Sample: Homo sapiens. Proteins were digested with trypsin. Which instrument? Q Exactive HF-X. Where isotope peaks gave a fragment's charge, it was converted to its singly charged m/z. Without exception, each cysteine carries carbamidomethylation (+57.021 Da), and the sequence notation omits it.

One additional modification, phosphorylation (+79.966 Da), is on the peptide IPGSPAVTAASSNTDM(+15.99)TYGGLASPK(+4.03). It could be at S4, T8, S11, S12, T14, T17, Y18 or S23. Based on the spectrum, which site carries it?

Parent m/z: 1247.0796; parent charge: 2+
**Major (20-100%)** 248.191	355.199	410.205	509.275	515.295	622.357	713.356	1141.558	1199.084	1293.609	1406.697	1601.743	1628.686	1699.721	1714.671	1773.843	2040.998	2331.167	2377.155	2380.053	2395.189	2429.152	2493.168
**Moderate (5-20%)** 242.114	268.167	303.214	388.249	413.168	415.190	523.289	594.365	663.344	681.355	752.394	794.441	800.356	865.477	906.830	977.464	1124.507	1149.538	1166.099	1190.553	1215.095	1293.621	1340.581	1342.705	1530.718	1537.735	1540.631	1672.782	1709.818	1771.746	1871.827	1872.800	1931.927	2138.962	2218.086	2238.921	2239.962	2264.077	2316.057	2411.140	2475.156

The answer is S23, corresponding to IPGSPAVTAASSNTDM(+15.99)TYGGLAS(+79.97)PK(+4.03). The assignment to S23 agrees with y3 at 415.190 and y7 at 713.356, while the assignment to Y18 does not. Placement on S23 fits y3 at 415.190 and y7 at 713.356; placement on T17 does not. Checked against y3 at 415.190, y7 at 713.356 and y10 at 1124.507: S23 fits, no fit for T14.

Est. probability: 0.99
Identified fragments: 242.11 internal-PGS | 248.19 y2 | 268.17 b3 | 355.20 b4 | 388.25 y4-H3PO4 | 410.21 internal-PGSPA | 415.19 y3 | 509.28 internal-PGSPAV | 523.29 b6 | 594.37 a7 | 622.36 b7 | 713.36 y7 | 794.44 b9 | 865.48 b10 | 977.46 y9 | 1124.51 y10 | 1141.56 y11-H3PO4 | 1190.55 y24²⁺ | 1340.58 y12 | 1530.72 y15-H3PO4 | 1601.74 y16-H3PO4 | 1628.69 y15 | 1672.78 y17-H3PO4 | 1699.72 y16 | 1773.84 y18-H3PO4 | 1871.83 y18 | 2041.00 y21-H3PO4 | 2138.96 y21 | 2380.05 y24 | 2493.17 p